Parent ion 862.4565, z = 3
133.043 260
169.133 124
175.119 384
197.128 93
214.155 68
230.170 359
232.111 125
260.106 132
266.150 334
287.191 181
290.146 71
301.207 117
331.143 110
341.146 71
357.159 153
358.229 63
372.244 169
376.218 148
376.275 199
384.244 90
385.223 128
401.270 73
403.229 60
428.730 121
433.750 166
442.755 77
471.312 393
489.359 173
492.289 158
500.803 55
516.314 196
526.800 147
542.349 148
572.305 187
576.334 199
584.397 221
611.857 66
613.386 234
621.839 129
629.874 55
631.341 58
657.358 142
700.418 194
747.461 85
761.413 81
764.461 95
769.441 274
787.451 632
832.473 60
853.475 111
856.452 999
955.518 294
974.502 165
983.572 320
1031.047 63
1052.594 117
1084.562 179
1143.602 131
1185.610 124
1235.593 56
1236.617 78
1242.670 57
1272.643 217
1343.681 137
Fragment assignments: {"856.452": "y7", "787.451": "b6", "471.312": "b2", "175.119": "y1", "230.170": "cleaved tag", "983.572": "b8", "955.518": "y8", "769.441": "b6-H2O", "133.043": "imm C(cam)", "613.386": "b4", "1272.643": "y11", "516.314": "y4", "700.418": "b5", "1084.562": "y9", "357.159": "int. PVC(+57.02)", "542.349": "b3", "1343.681": "y12", "260.106": "int. VC(+57.02)", "1143.602": "b9", "385.223": "y3-H2O", "232.111": "int. VC(+57.02)-CO", "1185.610": "y10", "169.133": "int. PV-CO", "428.730": "y7(2+)", "331.143": "int. C(+57.02)VA", "197.128": "int. PV", "290.146": "y2", "341.146": "int. PQD", "358.229": "b1", "403.229": "y3", "631.341": "y5", "1242.670": "b10"}
Peptide: (+229.16)-QIAASSPVC(+57.02)VASTEVPQDLLDR
Confidence in the match: 99%
Modified residues: a TMT 6/10/11-plex tag on the N-terminus and carbamidomethylation on C9
Elemental formula: C107[13C]4H186N29[15N]O38S
Calculated mass: 2584.3370 Da
Precursor error: +4.1 ppm
Matched intensity: 63%
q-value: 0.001
Source protein: Elongation factor Ts (tsf, A0A6P1ZKE4)
Location: 203-224
Neutral mass: 2584.348 Da
Termini: one end was not made by the enzyme

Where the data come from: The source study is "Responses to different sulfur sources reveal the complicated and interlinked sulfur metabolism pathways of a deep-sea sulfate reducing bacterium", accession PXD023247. The material is from Oceanidesulfovibrio marinus. Sample details: run type: fraction series; strain: CS1; material: cells. Digested with trypsin. Setup: Q Exactive Plus, HCD.